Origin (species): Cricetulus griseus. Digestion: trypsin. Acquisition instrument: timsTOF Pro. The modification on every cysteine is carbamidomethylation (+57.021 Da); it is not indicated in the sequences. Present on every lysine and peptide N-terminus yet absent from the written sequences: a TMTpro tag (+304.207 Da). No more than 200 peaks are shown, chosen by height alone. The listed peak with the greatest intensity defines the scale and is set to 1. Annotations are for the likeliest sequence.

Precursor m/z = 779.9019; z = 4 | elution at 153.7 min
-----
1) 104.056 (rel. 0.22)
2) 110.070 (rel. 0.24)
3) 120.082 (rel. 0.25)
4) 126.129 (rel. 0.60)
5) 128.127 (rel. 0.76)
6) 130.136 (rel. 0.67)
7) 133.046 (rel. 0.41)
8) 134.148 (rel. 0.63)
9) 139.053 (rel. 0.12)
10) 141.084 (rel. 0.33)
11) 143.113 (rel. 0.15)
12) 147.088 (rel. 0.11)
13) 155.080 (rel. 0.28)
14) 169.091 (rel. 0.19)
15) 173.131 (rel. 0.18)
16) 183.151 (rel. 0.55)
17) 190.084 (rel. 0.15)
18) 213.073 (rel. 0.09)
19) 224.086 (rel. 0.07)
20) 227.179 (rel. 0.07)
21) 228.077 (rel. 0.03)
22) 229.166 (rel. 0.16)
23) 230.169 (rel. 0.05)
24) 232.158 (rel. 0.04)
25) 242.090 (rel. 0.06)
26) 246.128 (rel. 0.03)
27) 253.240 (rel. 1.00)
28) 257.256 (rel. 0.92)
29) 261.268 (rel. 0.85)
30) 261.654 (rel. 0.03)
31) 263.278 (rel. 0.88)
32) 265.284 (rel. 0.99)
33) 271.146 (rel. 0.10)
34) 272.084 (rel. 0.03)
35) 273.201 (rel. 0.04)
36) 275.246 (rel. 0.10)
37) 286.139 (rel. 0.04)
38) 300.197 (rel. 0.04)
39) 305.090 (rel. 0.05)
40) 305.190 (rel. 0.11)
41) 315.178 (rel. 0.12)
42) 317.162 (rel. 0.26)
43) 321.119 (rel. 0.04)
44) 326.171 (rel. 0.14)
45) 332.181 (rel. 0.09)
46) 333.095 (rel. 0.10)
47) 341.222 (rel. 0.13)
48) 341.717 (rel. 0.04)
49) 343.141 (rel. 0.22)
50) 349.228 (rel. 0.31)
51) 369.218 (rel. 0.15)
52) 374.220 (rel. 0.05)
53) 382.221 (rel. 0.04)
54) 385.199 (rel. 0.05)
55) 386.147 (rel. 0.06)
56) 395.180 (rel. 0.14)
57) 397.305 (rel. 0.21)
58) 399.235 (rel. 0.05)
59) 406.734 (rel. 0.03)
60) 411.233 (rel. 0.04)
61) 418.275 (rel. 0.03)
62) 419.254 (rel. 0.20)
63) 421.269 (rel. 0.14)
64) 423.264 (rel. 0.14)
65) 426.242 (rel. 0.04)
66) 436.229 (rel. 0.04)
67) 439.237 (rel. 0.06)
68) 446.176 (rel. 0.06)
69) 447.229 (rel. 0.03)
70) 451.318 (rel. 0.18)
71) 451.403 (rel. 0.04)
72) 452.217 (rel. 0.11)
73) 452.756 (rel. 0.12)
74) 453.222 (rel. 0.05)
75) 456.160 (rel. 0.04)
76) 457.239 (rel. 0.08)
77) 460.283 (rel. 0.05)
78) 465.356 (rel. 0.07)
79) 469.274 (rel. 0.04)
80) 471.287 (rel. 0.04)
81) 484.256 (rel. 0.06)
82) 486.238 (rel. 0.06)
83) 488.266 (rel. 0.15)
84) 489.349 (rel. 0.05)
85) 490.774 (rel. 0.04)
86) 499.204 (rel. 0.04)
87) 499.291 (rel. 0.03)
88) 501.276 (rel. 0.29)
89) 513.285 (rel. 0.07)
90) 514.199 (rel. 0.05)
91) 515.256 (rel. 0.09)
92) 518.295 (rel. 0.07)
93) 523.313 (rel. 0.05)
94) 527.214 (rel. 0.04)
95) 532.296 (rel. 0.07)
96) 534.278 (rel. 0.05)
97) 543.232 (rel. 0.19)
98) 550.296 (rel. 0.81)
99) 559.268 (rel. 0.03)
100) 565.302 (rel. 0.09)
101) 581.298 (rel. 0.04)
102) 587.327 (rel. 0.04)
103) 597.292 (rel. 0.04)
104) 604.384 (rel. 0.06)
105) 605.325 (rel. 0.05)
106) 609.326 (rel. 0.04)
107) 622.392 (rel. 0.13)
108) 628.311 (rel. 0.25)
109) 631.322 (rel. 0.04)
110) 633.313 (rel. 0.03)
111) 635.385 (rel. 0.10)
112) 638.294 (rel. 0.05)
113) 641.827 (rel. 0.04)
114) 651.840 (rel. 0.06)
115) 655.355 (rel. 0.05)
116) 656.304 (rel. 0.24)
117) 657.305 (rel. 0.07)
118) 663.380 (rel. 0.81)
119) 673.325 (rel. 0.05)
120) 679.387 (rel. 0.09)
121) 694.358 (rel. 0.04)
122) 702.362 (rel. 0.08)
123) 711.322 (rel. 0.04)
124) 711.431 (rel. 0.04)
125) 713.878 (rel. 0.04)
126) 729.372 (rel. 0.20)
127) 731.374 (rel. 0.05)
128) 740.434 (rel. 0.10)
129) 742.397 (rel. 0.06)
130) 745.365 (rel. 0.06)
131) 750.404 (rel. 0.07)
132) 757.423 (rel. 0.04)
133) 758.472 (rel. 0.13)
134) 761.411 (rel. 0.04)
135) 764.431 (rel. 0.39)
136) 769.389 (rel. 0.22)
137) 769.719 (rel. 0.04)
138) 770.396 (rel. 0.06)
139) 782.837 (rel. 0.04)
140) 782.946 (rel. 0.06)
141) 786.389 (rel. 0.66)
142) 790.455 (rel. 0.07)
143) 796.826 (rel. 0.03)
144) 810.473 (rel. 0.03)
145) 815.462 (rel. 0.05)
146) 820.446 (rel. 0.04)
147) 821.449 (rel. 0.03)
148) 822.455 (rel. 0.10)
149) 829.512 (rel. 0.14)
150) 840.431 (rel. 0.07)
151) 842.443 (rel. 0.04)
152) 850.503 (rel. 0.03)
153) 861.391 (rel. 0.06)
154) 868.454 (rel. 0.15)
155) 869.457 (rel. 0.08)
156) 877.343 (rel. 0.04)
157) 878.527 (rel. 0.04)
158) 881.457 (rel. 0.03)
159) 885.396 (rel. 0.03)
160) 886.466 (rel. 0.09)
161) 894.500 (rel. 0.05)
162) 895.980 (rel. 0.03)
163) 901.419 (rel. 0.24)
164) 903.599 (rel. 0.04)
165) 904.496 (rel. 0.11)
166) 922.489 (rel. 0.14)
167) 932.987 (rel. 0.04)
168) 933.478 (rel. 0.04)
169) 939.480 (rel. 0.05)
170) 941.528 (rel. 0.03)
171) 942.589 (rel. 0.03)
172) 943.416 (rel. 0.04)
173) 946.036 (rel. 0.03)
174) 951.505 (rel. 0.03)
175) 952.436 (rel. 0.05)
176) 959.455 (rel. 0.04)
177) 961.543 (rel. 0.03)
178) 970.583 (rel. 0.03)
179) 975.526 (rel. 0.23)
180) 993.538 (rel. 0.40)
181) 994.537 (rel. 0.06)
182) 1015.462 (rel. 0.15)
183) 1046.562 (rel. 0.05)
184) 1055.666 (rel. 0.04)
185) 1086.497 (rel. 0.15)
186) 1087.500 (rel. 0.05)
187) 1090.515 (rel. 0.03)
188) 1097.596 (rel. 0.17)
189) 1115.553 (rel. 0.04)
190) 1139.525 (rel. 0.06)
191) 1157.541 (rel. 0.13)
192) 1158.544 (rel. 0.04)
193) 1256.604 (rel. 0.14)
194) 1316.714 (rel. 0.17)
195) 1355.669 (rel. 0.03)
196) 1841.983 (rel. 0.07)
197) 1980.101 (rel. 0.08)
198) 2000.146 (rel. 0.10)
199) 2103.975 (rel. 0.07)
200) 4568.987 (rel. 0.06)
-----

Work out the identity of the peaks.
y4 = 501.276; y6 = 729.372; y7 = 786.389; y8 = 901.419; y9 = 1015.462; y10 = 1086.497; y11 = 1157.541; y12 = 1256.604; y13 = 1355.669; b1 = 419.254; b2 = 550.296; b3 = 663.380; b4 = 764.431; b6 = 922.489; b7 = 993.538; y4-NH3 = 484.256; y11-H2O = 1139.525; b6-H2O = 904.496; b7-H2O = 975.526; a3 = 635.385; a6 = 894.500; int LDG = 286.139; int PLD = 326.171; int PLDGCI = 656.304; reporter = 126.129; reporter = 128.127; reporter = 130.136; reporter = 134.148; int PLDGCI isotope = 657.305; b7 isotope = 994.537; y10 isotope = 1087.500; y11 isotope = 1158.544

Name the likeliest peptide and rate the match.
NMITGTAPLDGCILVVAANDGPMPQTR [99%]

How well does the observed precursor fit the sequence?
The deviation from the calculated m/z of 779.9020 is -0.1 ppm.

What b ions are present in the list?
b1, b2, b3, b4, b6 and b7.

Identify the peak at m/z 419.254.
mz=419.254; ion=b1; description=the first residue (N), charge 1+

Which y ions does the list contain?
y4, y6, y7, y8, y9, y10, y11, y12 and y13.